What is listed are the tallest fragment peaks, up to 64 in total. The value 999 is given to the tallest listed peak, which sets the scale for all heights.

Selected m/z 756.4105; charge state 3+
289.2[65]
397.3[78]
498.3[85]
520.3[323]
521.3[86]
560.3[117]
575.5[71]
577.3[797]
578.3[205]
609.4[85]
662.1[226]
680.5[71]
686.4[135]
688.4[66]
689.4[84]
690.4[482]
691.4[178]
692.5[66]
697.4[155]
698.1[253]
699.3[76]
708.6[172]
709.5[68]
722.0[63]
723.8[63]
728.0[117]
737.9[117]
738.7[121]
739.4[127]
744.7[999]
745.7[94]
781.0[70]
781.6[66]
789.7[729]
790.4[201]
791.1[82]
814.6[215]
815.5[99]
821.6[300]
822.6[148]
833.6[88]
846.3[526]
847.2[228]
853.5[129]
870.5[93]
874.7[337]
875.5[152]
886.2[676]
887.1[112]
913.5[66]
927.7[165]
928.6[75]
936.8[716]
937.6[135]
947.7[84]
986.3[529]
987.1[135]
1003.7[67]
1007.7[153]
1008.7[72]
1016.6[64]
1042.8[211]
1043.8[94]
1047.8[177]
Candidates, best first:
1. VPIISVVIGEGGSGGALAIGC[+57.0215]ANR (prob. 0.90)
Mods: carbamidomethylation on C21; Molecular formula: C97H167N29O31S; Matched intensity: 41%; Bonds covered: 8 of 23; Protein match: acetyl-CoA carboxytransferase (CHLRE_12g519100v5, A8J646); Residues: 257-280; Order not shown by the fragments: V1-V6, G9-E10, G11-G15, A16-A18, C21-R24
Ions assigned:
* 520.3 = y4+
* 521.3 = y4+ isotope
* 560.3 = y5-NH3+
* 577.3 = y5+
* 578.3 = y5+ isotope
* 609.4 = b6+
* 662.1 = b15++
* 688.4 = b16-H2O++
* 690.4 = y6+
* 691.4 = y6+ isotope
* 708.6 = b7+
* 709.5 = b7+ isotope
* 723.8 = y16++
* 789.7 = b18++
* 821.6 = b8+
* 822.6 = b8+ isotope
* 846.3 = b19++
* 874.7 = b20++
* 1007.7 = b10+
* 1008.7 = b10+ isotope

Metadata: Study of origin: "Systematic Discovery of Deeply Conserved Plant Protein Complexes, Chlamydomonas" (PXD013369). This sample is of Chlamydomonas reinhardtii origin. Sample details: run type: fraction series; strain: UTEX 2337 (cell wall-less); material: whole cells; extract: nuclear extract (CelLytic PN kit); method: size exclusion fractionation (BioSep-SEC-s4000), Orbitrap Fusion; fraction: 27. Peptides were produced with trypsin as the protease. Fragment tolerance: 0.5 m/z.